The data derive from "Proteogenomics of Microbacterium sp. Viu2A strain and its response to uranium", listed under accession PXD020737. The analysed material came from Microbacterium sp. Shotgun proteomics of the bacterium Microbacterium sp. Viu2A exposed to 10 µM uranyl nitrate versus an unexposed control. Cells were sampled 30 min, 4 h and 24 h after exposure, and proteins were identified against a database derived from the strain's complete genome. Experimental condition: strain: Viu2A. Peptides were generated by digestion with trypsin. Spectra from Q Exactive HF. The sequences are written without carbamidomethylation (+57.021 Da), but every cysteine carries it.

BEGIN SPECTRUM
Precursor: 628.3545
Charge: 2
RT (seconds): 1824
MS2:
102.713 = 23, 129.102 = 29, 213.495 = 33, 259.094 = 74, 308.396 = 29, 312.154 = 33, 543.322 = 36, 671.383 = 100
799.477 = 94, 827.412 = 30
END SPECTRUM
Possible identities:
#1 EEVVKQLSPAR [90%]
Mods: none
Share of listed intensity explained: 63%
Annotation:
671.383 → y6
799.477 → y7
259.094 → b2
543.322 → y5